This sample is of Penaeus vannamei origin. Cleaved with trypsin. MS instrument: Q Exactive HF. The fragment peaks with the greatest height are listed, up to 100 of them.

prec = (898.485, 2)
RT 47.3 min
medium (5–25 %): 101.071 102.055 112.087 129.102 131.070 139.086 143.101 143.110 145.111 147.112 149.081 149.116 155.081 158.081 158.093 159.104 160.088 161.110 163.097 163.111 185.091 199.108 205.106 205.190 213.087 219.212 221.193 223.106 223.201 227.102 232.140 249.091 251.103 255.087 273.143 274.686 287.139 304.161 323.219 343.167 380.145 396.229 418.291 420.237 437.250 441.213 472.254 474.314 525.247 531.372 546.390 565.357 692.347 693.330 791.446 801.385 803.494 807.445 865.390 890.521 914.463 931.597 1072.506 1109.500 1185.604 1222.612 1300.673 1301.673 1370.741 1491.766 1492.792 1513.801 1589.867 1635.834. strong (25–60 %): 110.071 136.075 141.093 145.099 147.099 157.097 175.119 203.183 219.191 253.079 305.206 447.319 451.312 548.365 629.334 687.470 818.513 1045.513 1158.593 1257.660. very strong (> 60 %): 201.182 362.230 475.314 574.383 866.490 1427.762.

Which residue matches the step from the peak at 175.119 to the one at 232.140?
Gap of 57.021 observed, consistent with residue mass 57.021 for glycine (G).

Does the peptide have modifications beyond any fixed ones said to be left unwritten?
The answer is yes: an iTRAQ 8-plex tag on the N-terminus and oxidation on M12.

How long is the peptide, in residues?
It has 14 residues.

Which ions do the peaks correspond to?
175.119 is y1 +R; 232.140 is y2 +G; 693.330 is y6; 865.390 is y8 +GD; 1109.500 is y10 +MI; 1222.612 is y11 +I; 362.230 is b1 +[iTRAQ8plex]-G; 475.314 is b2 +I; 574.383 is b3 +V; 687.470 is b4 +I; 818.513 is b5 +M; 931.597 is b6 +I; 158.093 is y1-NH3; 629.334 is y6-CH4SO; 801.385 is y8-CH4SO; 914.463 is y9-CH4SO; 1045.513 is y10-CH4SO; 1158.593 is y11-CH4SO; 1257.660 is y12-CH4SO; 1370.741 is y13-CH4SO; 447.319 is a2; 546.390 is a3; 866.490 is precursor-CH4SO²⁺; 112.087 is immonium R-NH3

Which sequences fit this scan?
[iTRAQ8plex]-GIVIMIGDNTVM[Oxidation]GR (0.99)

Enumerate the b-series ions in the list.
b1, b2, b3, b4, b5 and b6.